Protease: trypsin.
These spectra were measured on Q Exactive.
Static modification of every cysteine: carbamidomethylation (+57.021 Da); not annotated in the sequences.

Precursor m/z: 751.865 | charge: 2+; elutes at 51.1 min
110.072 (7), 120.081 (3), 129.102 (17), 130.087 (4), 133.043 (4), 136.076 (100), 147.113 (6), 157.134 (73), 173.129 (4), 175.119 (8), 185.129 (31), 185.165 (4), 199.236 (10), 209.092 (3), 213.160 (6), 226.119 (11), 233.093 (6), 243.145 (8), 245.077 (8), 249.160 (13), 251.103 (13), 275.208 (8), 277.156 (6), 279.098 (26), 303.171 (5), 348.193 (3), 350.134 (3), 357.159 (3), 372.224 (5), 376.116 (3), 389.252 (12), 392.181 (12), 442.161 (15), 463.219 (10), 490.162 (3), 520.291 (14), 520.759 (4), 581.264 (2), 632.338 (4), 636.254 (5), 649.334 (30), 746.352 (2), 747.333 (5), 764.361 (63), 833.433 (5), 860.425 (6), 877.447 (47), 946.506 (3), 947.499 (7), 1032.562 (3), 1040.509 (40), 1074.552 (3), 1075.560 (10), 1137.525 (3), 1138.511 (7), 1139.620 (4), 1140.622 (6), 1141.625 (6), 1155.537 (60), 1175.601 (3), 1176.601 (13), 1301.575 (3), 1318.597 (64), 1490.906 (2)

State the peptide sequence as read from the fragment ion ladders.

Charge 2+ and m/z 751.865 put the neutral mass of the precursor at 1501.715 Da.

y ladder from the C-terminus, baseline water + proton = 19.018:
y1 147.113: +128.095 = K
y2 275.208: +128.095 = K
y3 389.252: +114.044 = N
y4 520.291: +131.039 = M
y5 649.334: +129.043 = E
y6 764.361: +115.027 = D
y7 877.447: +113.086 = L/I
y8 1040.509: +163.062 = Y
y9 1155.537: +115.028 = D
y10 1318.597: +163.060 = Y
Last y ion to MH+: 184.13 = a gap, perhaps A + L/I

b ions: N-terminus first, starting mass one proton (1.007):
b2 185.129: +184.122 = a gap, perhaps A + L/I
b3 348.193: +163.064 = Y
b4 463.219: +115.026 = D

So far the sequence reads <gap 184.122>YDYLDEMNKK, with masses in place of the unread parts. I and L are not distinguished.

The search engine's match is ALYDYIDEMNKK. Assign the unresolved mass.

Gap 184.122 -> AL (184.121)
Its calculated mass is 1501.712 Da, and the precursor gives 1501.715.

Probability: 99%
Annotated peaks:
* 147.113 = y1
* 275.208 = y2
* 389.252 = y3
* 520.291 = y4
* 649.334 = y5
* 764.361 = y6
* 877.447 = y7
* 1040.509 = y8
* 520.759 = y8^2
* 1155.537 = y9
* 1318.597 = y10
* 185.129 = b2
* 348.193 = b3
* 463.219 = b4
* 129.102 = y1-H2O
* 130.087 = y1-NH3
* 372.224 = y3-NH3
* 746.352 = y6-H2O
* 747.333 = y6-NH3
* 860.425 = y7-NH3
* 1137.525 = y9-H2O
* 1138.511 = y9-NH3
* 1301.575 = y10-NH3
* 157.134 = a2
* 243.145 = internal NK
* 245.077 = internal DE
* 249.160 = internal LY-CO
* 251.103 = internal YD-CO
* 277.156 = internal LY
* 279.098 = internal YD
* 376.116 = internal DEM
* 392.181 = internal LYD
* 442.161 = internal YDY
* 490.162 = internal DEMN
* 136.076 = immonium Y